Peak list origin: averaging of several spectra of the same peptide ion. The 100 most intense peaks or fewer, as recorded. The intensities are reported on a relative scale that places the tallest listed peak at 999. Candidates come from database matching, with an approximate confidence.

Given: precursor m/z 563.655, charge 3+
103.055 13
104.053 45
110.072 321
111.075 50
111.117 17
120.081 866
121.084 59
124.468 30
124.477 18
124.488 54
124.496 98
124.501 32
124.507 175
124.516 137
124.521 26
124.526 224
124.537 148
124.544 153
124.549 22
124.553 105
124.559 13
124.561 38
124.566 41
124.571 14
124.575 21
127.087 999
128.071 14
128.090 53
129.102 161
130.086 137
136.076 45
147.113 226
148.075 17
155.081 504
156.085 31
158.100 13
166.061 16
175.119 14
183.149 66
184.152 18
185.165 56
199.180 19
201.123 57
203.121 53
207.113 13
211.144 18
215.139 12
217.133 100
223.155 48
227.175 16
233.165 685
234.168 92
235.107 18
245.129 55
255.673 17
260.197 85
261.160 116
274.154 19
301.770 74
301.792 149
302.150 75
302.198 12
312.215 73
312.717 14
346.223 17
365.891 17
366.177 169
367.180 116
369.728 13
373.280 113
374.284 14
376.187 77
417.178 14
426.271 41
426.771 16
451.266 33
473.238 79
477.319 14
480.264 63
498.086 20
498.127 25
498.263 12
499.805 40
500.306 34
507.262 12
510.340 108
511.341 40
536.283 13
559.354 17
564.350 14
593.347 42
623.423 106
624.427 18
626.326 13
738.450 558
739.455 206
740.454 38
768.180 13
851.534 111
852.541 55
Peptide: S[+79.9663]LKKGPFIDLHLLK, 99%
Elemental formula: C77H130N19O21P; Explained intensity: 43%; Bonds covered: 8 of 13; Protein: Small ribosomal subunit protein uS19 (rpsS, P0A7U3); Position in protein: 4-17
Fragment ions: y(1) at 147.113 | y(2) at 260.197 | y(3) at 373.280 | y(4) at 510.340 | y(4)²⁺ at 255.673 | y(5) at 623.423 | y(5)²⁺ at 312.215 | y(6) at 738.450 | y(6)²⁺ at 369.728 | y(7) at 851.534 | y(7)²⁺ at 426.271 | y(8)²⁺ at 499.805 | y(1)-H2O at 129.102 | y(1)-NH3 at 130.086 | int(GPF) at 302.150 | int(DLH) at 366.177 | int(FID) at 376.187 | int(PFID) at 473.238 | int(LHLL) at 477.319 | imm(H) at 110.072 | imm(F) at 120.081 | imm(H) 13C at 111.075 | imm(F) 13C at 121.084 | y(5)²⁺ 13C at 312.717 | y(3) 13C at 374.284 | y(7)²⁺ 13C at 426.771 | y(8)²⁺ 13C at 500.306 | y(4) 13C at 511.341 | y(5) 13C at 624.427 | y(6) 13C at 739.455 | y(6) 13C2 at 740.454 | y(7) 13C at 852.541

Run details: Sample origin: Escherichia coli. Fragmentation technique: HCD.